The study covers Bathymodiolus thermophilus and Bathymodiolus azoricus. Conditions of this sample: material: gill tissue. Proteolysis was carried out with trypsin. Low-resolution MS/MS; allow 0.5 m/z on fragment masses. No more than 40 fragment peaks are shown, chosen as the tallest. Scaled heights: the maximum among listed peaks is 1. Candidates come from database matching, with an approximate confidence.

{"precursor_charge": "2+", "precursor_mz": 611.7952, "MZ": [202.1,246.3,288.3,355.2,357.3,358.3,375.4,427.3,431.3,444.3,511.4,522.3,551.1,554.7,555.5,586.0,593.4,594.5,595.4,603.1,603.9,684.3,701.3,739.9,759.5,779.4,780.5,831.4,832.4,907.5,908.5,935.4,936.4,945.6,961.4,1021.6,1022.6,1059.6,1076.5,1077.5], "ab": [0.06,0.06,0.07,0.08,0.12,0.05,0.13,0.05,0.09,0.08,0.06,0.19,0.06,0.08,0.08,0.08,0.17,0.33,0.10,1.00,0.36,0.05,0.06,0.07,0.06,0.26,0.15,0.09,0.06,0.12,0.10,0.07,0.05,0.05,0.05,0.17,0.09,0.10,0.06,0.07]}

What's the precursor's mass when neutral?
1221.576 Da. Working: subtract the proton mass 1.00728 from the m/z, then multiply by 2.

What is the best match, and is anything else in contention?
NSNQWAFEVK
How sure: 99%

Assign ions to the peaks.
603.1 [precursor-18^2], 779.4 [y6], 522.3 [y4], 593.4 [y5], 1021.6 [y8], 780.5 [y6 iso1], 375.4 [y3], 357.3 [y3-18], 907.5 [y7], 1059.6 [b9-17], 1022.6 [y8 iso1], 831.4 [b7-17], 444.3 [b4], 511.4 [y8^2], 1076.5 [b9], 246.3 [y2], 202.1 [b2], 832.4 [b7-17 iso1], 701.3 [b6], 427.3 [b4-17], 684.3 [b6-17]

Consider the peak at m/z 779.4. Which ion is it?
m/z 779.4 is y6: the last 6 residues (WAFEVK), charge 1+.

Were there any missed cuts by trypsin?
No, none.

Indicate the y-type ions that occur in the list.
y2, y3, y4, y5, y6, y7 and y8.